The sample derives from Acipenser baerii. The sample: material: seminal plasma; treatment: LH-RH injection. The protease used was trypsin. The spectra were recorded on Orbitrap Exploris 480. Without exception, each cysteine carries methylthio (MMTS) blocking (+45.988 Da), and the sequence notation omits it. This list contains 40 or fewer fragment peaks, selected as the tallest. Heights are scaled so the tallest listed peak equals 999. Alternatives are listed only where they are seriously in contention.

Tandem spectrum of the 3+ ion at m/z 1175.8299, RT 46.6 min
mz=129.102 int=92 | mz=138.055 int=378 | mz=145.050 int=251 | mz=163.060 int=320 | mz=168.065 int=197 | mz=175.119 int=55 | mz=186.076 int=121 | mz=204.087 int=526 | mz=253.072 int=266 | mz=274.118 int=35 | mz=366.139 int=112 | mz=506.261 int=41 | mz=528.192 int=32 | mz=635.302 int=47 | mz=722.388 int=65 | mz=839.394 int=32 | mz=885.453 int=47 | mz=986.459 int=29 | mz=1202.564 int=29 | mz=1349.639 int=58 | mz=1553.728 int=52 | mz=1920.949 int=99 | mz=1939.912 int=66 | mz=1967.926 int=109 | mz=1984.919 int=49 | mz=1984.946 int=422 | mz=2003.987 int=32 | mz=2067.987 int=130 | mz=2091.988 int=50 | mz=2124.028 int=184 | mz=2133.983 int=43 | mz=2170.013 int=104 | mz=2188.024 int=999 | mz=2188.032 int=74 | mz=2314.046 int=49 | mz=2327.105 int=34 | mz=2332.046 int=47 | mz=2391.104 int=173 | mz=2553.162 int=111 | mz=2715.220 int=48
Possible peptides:
#1 TFKEEGFFN[Glycan:HexNAc2Hex7]YSTM[Oxidation]LVR - highly likely
Mods: an N-glycan of composition HexNAc2Hex7 on N9 and oxidation on M13
Chemical formula: C149H229N23O72S
Calculated monoisotopic mass: 3524.4686 Da
Mass error: -0.2 ppm
Explained intensity: 61%
Neutral mass: 3524.468 Da
Residues the ladder does not order: T1-E4, G6-F7, S11-V15
What each peak is: [(138.055, "HexNAc fragment"), (168.065, "HexNAc-2H2O"), (175.119, "y1"), (186.076, "HexNAc-H2O"), (204.087, "HexNAc"), (366.139, "HexHexNAc"), (506.261, "b4"), (528.192, "Hex2HexNAc"), (635.302, "b5"), (722.388, "y6"), (839.394, "b7"), (885.453, "y7"), (986.459, "b8"), (1984.946, "Y0"), (2188.024, "Y1"), (2391.104, "Y2"), (2553.162, "Y3"), (2715.220, "Y4")]